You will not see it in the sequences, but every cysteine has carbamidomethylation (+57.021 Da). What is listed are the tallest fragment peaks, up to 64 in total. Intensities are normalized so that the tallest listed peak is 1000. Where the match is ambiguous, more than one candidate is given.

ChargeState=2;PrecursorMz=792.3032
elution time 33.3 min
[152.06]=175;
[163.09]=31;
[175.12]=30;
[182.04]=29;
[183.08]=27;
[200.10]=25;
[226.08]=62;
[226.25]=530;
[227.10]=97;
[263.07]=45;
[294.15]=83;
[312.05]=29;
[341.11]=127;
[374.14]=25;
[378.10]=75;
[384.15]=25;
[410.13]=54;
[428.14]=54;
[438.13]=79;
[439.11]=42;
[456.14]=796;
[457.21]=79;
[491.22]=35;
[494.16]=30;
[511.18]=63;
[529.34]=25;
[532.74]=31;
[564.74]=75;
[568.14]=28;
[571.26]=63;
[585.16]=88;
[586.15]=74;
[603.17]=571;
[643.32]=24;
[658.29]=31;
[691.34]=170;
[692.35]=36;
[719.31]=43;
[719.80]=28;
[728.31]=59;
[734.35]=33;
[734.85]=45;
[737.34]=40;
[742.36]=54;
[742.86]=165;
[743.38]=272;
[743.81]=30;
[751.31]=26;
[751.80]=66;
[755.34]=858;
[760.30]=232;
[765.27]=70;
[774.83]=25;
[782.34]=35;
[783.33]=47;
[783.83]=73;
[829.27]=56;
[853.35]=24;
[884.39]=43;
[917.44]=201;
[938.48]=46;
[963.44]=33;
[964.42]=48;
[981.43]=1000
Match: (-17.03)-QNDDM(+15.99)PEPSNYM(+15.99)K
Confidence: near certain
Not ruled out: nothing close
Theoretical neutral mass: 1582.5916 Da; Precursor mass error: +0.2 ppm; Intensity explained: 69%; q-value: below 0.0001; Source protein: MLP-like protein 328 (MLP328, Q9ZVF3); Residues: 123-135; Protein's organism: Arabidopsis thaliana; Measured neutral mass: 1582.592 Da
Assignments: y8 = 981.43, y6 = 755.34, b4 = 456.14, b5 = 603.17, prec-CH4SO++ = 760.30, y8-CH4SO = 917.44, y6-CH4SO = 691.34, b3 = 341.11, PE internal = 227.10, b5-H2O = 585.16, y2 = 294.15, y3 = 457.21, b4-H2O = 438.13, DDM(+15.99) internal = 378.10, y9++ = 564.74, b5-NH3 = 586.15, b7-CH4SO = 765.27, y4 = 571.26, b2 = 226.08, b7 = 829.27, a4 = 428.14, DM(+15.99) internal = 263.07, y7 = 884.39, b4-NH3 = 439.11, y8++ = 491.22, y9-CH4SO++ = 532.74, y5 = 658.29, M(+15.99)PE internal = 374.14

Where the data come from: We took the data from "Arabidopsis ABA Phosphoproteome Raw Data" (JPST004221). Origin (species): Arabidopsis thaliana. The sample: strain: Col-0; genotype: wild type; material: root; treatment: abscisic acid (ABA); dose: 50 µM; time: 0 min; extract: phosphopeptide enrichment (HAMMOC). Proteins were proteolysed with trypsin. Data were collected with HCD fragmentation on Q Exactive.